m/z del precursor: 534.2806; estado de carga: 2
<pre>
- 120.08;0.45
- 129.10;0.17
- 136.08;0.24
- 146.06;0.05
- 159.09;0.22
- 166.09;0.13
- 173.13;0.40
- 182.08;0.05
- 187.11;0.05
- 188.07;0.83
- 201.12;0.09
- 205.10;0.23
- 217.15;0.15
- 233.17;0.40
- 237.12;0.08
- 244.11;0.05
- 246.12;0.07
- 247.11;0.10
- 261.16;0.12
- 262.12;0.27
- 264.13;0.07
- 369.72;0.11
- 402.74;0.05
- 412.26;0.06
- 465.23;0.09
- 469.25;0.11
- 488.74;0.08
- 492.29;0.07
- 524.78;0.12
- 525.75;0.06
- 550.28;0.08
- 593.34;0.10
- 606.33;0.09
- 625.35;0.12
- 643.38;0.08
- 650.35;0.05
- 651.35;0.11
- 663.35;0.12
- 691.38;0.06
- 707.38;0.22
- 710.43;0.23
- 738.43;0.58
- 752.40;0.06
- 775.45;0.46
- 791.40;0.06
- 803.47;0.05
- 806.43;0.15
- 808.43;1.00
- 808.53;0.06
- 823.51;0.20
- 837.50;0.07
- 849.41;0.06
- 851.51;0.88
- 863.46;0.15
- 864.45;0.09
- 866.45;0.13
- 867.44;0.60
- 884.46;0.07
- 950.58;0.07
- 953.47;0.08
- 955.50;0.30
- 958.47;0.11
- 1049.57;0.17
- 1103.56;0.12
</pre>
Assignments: 205.10 -> y1, 262.12 -> y2, 867.44 -> y7, 201.12 -> b2, 643.38 -> b6, 806.43 -> b7, 863.46 -> b8, 244.11 -> y2-18, 173.13 -> a2, 136.08 -> Y immonium, 159.09 -> W immonium
Hits:
#1 TVKISNYGW: secure
Modifications: none; Elemental formula: C50H74N12O14; Theoretical neutral mass: 1066.5447 Da; Mass error: +1.8 ppm; Intensity explained: 21%; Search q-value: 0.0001; Protein: Calcyclin-binding protein (CACYBP, Q9HB71); Organism: Homo sapiens; Observed mass: 1066.547 Da; Order not fixed by the main ion series: T1-V2, K3-N6
Further peaks fit a co-eluting peptide: IFTNTVARF, 2+, precursor 534.80. Ions: 166.09 -> y1, 261.16 -> b2, 492.29 -> y4, 593.34 -> y5, 707.38 -> y6, 808.43 -> y7, 955.50 -> y8

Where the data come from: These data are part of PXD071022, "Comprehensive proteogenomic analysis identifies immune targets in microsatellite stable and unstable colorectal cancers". The sample originates from Homo sapiens. The sample: material: primary tumor tissue (colon); clinical group: colorectal adenocarcinoma; extract: HLA class I peptides (W6/32 immunoprecipitation). There was no protease digestion in this experiment. For these measurements the instrument was Orbitrap Ascend.